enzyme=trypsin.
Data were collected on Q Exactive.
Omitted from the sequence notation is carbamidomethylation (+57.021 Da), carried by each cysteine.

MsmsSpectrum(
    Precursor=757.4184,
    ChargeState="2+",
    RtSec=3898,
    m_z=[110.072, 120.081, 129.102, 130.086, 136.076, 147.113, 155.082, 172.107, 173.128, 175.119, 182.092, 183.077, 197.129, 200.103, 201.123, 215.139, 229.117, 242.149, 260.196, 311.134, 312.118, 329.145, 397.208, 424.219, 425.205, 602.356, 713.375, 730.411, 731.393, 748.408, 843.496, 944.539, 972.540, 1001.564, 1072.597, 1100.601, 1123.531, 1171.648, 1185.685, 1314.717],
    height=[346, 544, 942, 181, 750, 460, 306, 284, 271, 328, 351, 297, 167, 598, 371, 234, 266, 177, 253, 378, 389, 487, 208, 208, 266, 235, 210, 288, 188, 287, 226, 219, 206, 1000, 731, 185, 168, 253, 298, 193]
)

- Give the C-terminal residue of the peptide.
  Lysine [K].

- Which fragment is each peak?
  y1 147.113 | y2 260.196 | y5 602.356 | y6 730.411 | y7 843.496 | y8 944.539 | y9 1001.564 | y10 1072.597 | y11 1185.685 | y12 1314.717 | b2 200.103 | b3 329.145 | y1-H2O 129.102 | y1-NH3 130.086 | y6-NH3 713.375 | b2-H2O 182.092 | b2-NH3 183.077 | b3-H2O 311.134 | b3-NH3 312.118 | b4-H2O 424.219 | b4-NH3 425.205 | b11-H2O 1123.531 | a2 172.107 | precursor-H2O^2 748.408 | internal TI-H2O 197.129 | internal DI-CO 201.123 | internal TI 215.139 | internal DI 229.117 | internal IQ 242.149

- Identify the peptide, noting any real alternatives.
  {"QAELAGTIQNDILK": "very high"}